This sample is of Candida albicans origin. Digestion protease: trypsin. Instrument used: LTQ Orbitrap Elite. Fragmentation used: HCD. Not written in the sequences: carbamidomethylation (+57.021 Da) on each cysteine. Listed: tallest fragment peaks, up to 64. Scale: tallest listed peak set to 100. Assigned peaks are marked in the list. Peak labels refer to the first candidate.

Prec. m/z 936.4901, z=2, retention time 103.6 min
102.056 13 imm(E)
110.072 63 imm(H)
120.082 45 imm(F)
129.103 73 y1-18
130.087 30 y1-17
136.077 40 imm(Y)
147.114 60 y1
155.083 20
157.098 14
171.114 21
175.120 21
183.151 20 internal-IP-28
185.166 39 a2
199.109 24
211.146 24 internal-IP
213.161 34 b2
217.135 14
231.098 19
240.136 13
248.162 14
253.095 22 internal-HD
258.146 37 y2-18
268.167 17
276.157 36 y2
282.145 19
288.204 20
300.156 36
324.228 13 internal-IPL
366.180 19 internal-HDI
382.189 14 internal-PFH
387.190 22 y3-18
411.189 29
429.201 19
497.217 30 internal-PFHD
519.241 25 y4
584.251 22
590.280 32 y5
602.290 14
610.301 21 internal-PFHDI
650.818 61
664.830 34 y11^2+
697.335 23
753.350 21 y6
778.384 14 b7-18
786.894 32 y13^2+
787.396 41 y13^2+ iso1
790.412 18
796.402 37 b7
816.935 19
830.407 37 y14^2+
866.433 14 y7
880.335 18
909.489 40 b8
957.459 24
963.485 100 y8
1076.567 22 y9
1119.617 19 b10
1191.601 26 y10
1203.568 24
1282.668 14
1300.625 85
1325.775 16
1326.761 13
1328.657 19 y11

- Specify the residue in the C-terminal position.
  Lysine, i.e. K.

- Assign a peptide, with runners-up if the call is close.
  LVSPFHDIPLYANEEK
Conf.: near certain, 99%

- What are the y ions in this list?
  y1, y2, y4, y5, y6, y7, y8, y9, y10, y11, y13 and y14.

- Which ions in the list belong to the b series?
  b2, b7, b8 and b10.

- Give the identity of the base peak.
  m/z: 963.485 | Ion: y8 | Description: the last 8 residues (PLYANEEK), charge 1+

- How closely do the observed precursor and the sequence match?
  m/z calculated: 936.4805. Resulting error: +10.2 ppm.